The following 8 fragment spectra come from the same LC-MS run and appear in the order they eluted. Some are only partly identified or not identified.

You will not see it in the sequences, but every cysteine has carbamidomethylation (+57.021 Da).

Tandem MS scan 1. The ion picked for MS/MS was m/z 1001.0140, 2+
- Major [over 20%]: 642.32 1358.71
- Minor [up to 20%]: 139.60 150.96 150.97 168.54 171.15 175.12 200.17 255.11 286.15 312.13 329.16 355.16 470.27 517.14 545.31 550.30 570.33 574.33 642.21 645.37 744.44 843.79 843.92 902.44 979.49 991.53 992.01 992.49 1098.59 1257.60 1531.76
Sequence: VVDRGDPYPQEVAATVQR selected as M+1
Probability correct: 90%
Also possible: none
Peak labels: 171.15 -> a2+ | 175.12 -> y1+ | 286.15 -> y2-NH3+ | 329.16 -> DRG internal | 355.16 -> PQE internal | 470.27 -> b4+ | 574.33 -> y5+ | 642.32 -> b6+ | 645.37 -> y6+ | 744.44 -> y7+ | 902.44 -> b8+ | 992.01 -> parent-NH3++ | 1098.59 -> y10+ | 1358.71 -> y12+

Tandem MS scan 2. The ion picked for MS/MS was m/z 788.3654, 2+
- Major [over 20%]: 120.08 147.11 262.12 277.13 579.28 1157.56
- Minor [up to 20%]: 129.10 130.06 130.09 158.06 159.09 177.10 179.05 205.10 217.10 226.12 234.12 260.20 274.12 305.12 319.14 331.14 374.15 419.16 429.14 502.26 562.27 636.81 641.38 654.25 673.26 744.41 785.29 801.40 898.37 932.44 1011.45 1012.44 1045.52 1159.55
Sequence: [Carbamyl]-GGFNPQMCHMIIK
Probability correct: 85%
Also possible: none
Peak labels: 120.08 -> F immonium | 129.10 -> y1-H2O+ | 130.09 -> y1-NH3+ | 147.11 -> y1+ | 158.06 -> b2+ | 177.10 -> GF-CO internal | 205.10 -> GF internal | 226.12 -> PQ internal | 234.12 -> FN-CO internal | 260.20 -> y2+ | 262.12 -> FN internal | 277.13 -> a3+ | 305.12 -> b3+ | 319.14 -> GFN internal | 419.16 -> b4+ | 429.14 -> MCH internal | 579.28 -> y9++ | 641.38 -> y5+ | 654.25 -> PQMCH internal | 785.29 -> PQMCHM internal | 801.40 -> y6+ | 932.44 -> y7+ | 1157.56 -> y9+

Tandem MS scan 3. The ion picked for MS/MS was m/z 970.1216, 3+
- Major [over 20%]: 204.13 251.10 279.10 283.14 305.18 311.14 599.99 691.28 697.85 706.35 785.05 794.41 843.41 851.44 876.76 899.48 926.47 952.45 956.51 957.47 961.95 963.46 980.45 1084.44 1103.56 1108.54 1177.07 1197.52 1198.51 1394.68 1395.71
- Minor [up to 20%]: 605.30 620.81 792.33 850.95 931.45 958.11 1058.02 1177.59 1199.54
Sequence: DYFGAHTYELLSN[Deamidated]PGHFIHTNWTGK selected as M+2
Probability correct: 90%
Also possible: none
Peak labels: 204.13 -> y2+ | 251.10 -> a2+ | 279.10 -> b2+ | 283.14 -> YF-CO internal | 305.18 -> y3+ | 311.14 -> YF internal | 605.30 -> y5+ | 620.81 -> y10++ | 691.28 -> b6+ | 697.85 -> y12++ | 706.35 -> y6+ | 792.33 -> b7+ | 843.41 -> y7+ | 963.46 -> parent-H2O+++ | 1058.02 -> y18++ | 1084.44 -> b9+ | 1103.56 -> y9+ | 1108.54 -> y19++ | 1177.07 -> y20++ | 1197.52 -> b10+ | 1199.54 -> b21-H2O++

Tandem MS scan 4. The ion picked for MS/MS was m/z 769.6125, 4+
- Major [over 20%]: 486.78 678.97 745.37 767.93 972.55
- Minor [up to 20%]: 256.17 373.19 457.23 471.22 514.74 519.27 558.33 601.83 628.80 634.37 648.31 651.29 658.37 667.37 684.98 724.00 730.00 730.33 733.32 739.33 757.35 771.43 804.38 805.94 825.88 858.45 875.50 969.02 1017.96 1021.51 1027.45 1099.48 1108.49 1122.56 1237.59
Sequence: SRTDISSGHSIDWAHWDTYIPELACR selected as M+2
Probability correct: 99%
Also possible: none
Peak labels: 373.19 -> y6++ | 471.22 -> b9++ | 514.74 -> b10++ | 519.27 -> y4+ | 628.80 -> b12++ | 648.31 -> y5+ | 651.29 -> b17+++ | 684.98 -> b18+++ | 730.33 -> b7-NH3+ | 739.33 -> b19+++ | 745.37 -> y6+ | 757.35 -> b14++ | 804.38 -> b8+ | 825.88 -> b15++ | 858.45 -> y7+ | 1017.96 -> b18-H2O++ | 1021.51 -> y8+ | 1099.48 -> b19-H2O++ | 1108.49 -> b19++ | 1122.56 -> y9+ | 1237.59 -> y10+

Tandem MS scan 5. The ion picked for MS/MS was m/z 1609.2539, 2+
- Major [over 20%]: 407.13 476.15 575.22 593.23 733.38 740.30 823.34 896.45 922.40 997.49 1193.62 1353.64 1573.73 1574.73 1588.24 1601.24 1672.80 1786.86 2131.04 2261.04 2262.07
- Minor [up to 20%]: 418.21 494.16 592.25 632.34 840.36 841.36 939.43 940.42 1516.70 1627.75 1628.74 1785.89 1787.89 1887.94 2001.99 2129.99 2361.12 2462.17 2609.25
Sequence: [Carbamyl]-HENSVFTVMENTLVGYCPVTYTTLNER
Probability correct: 90%
Also possible: none
Peak labels: 407.13 -> b3-NH3+ | 418.21 -> y3+ | 494.16 -> b4-NH3+ | 592.25 -> b5-H2O+ | 593.23 -> b5-NH3+ | 632.34 -> y5+ | 733.38 -> y6+ | 740.30 -> b6-NH3+ | 840.36 -> b7-H2O+ | 841.36 -> b7-NH3+ | 896.45 -> y7+ | 939.43 -> b8-H2O+ | 940.42 -> b8-NH3+ | 997.49 -> y8+ | 1193.62 -> y10+ | 1353.64 -> y11+ | 1516.70 -> y12+ | 1573.73 -> y13+ | 1574.73 -> y13+ isotope | 1627.75 -> b14-NH3+ | 1672.80 -> y14+ | 1785.89 -> y15+ | 2129.99 -> y18+ | 2261.04 -> y19+

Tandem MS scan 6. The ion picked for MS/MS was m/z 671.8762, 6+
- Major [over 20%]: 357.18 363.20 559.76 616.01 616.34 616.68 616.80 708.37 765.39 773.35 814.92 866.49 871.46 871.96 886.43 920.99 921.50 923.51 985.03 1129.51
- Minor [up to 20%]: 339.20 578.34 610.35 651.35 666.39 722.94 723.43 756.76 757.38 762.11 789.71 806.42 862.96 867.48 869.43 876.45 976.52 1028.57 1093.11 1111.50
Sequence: IIKHSFEIIHLLTGENPLQVLVNAIINSGPREDSTR selected as M+2
Probability correct: 90%
Also possible: none
Peak labels: 339.20 -> PLQ internal | 363.20 -> y3+ | 559.76 -> y10++ | 616.01 -> b16+++ | 666.39 -> b11++ | 708.37 -> y13++ | 722.94 -> b12++ | 765.39 -> y14++ | 814.92 -> y15++ | 862.96 -> y16-NH3++ | 866.49 -> b15++ | 871.46 -> y16++ | 871.96 -> y16++ isotope | 920.99 -> y17++ | 921.50 -> y17++ isotope | 923.51 -> b16++ | 976.52 -> y18-NH3++ | 985.03 -> y18++ | 1028.57 -> b18++

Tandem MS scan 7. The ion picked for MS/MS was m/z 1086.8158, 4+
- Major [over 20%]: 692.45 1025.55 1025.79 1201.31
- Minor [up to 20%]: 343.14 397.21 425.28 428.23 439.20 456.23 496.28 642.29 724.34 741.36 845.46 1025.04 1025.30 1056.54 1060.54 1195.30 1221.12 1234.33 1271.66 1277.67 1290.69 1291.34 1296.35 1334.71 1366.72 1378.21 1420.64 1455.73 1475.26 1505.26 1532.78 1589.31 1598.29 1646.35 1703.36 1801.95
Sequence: MNPIGEVPTLIIDGHTLTQSIGIMEYLDETRPDPPLLPR selected as M+2
Probability correct: 80%
Also possible: MNPIGEVPTLIIDGHTLTQ[Deamidated]SIGIMEYLDETRPDPPLLPR selected as M+1 5%
A deamidated peptide is hard to tell from a heavier isotope of the unmodified one.
Peak labels, assuming the first: 343.14 -> b3+ | 397.21 -> PIGE internal | 425.28 -> PTLI internal | 428.23 -> a4+ | 439.20 -> b4-NH3+ | 456.23 -> b4+ | 496.28 -> PIGEV internal | 642.29 -> b6+ | 692.45 -> y6+ | 724.34 -> b7-NH3+ | 741.36 -> b7+ | 1025.04 -> y37++++ | 1025.30 -> y37++++ isotope | 1025.55 -> y37++++ 2nd isotope | 1025.79 -> y37++++ 3rd isotope | 1056.54 -> y18++ | 1201.31 -> y32+++ | 1234.33 -> y33+++ | 1296.35 -> y35+++ | 1378.21 -> y24++ | 1475.26 -> y26++ | 1532.78 -> y27++ | 1589.31 -> y28++ | 1801.95 -> b17+

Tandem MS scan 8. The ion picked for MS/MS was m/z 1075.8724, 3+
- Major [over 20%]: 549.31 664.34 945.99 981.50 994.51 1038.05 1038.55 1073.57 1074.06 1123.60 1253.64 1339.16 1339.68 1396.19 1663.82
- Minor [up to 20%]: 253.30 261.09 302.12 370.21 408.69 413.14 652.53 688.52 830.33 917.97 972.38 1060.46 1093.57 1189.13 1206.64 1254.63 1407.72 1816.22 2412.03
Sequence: MTSLNGN[Deamidated]EMVAIAGGLADAEALVAMKDLFNR selected as M+2
Probability correct: 50%
Also possible: MTSLNGNEMVAIAGGLADAEALVAMKDLFNR selected as M+3 20%; MTSLN[Deamidated]GNEMVAIAGGLADAEALVAMKDLFNR selected as M+2 20%
A deamidated peptide is hard to tell from a heavier isotope of the unmodified one.
Peak labels, assuming the first: 261.09 -> EM internal | 302.12 -> b3-H2O+ | 549.31 -> y4+ | 664.34 -> y5+ | 830.33 -> b8-H2O+ | 945.99 -> y18++ | 981.50 -> y19++ | 994.51 -> y8+ | 1038.05 -> y20++ | 1038.55 -> y20++ isotope | 1073.57 -> y21++ | 1093.57 -> y9+ | 1206.64 -> y10+ | 1339.16 -> y26++ | 1396.19 -> y27++ | 1663.82 -> y15+

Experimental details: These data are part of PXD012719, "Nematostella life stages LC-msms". Species of origin: Nematostella vectensis. Digested with trypsin. Instrument = Q Exactive; fragmentation = HCD.